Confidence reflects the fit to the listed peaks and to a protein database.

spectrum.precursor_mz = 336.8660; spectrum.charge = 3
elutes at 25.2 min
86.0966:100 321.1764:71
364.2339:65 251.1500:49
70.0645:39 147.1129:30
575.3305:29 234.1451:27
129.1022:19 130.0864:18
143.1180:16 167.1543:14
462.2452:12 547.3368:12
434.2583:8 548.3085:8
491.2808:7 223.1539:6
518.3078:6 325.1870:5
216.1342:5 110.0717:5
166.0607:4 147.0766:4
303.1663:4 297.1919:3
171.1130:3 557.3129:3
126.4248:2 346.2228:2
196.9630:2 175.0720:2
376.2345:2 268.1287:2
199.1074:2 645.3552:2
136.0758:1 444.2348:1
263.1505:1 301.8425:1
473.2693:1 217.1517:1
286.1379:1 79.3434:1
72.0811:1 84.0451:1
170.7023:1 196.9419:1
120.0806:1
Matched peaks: y1 at 147.1129 | y2 at 234.1451 | y3 at 321.1764 | y4 at 434.2583 | y5 at 491.2808 | y6 at 548.3085 | y7 at 645.3552 | b2 at 251.1500 | b3 at 364.2339 | b5 at 518.3078 | b6 at 575.3305 | y1-H2O at 129.1022 | y1-NH3 at 130.0864 | y2-H2O at 216.1342 | y3-H2O at 303.1663 | y5-H2O at 473.2693 | b3-H2O at 346.2228 | b6-H2O at 557.3129 | a2 at 223.1539 | a6 at 547.3368 | internal GI-CO at 143.1180 | internal SS-CO at 147.0766 | internal GI at 171.1130 | internal SS at 175.0720 | internal LPGG at 325.1870 | immonium P at 70.0645 | immonium L/I at 86.0966 | immonium H at 110.0717
Candidates, best first:
1. IHLPGGISSK, probability 98%
PTMs: none
Monoisotopic mass: 1007.5764 Da
Error: -0.2 ppm
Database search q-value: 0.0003
Protein: DNA ligase (SMACR_00082, A0A8S8ZKB7)
Location: 763-772

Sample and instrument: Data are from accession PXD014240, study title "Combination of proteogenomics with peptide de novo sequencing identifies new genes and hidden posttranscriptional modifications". The biological material was derived from Sordaria macrospora. Cleaved with trypsin.